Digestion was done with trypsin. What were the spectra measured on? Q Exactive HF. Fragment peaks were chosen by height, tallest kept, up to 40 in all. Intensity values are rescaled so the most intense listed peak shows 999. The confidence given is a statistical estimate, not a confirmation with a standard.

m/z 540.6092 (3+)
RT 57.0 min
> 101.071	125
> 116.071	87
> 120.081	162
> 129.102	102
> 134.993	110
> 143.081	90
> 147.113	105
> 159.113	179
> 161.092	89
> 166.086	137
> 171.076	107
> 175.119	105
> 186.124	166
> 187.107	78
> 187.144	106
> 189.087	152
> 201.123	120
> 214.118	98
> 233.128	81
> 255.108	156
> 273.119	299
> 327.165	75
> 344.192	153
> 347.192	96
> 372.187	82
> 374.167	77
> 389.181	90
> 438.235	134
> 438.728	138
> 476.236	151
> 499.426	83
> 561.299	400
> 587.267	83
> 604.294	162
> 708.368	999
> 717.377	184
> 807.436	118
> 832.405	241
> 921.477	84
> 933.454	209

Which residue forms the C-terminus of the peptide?
K = lysine.

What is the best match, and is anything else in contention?
STQGVTLTDLQEAEK
How sure: 0.99

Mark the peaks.
y7 at 832.41, y8 at 933.45, y6 at 717.38, y5 at 604.29, b2 at 189.09, y4 at 476.24, immonium Q at 101.07, b2-H2O at 171.08, y1 at 147.11, y1-H2O at 129.10, y3 at 347.19, a2 at 161.09, y5-NH3 at 587.27, b4 at 374.17

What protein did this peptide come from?
Protein phosphatase 1 regulatory subunit 12A (Ppp1r12a, Q9DBR7), residues 693 to 707 (shared; other genes: 1).

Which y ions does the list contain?
y1, y3, y4, y5, y6, y7 and y8.

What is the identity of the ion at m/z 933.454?
At m/z 933.454: y8, corresponding to the last 8 residues (TDLQEAEK), charge 1+.

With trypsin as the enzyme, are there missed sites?
No site was missed.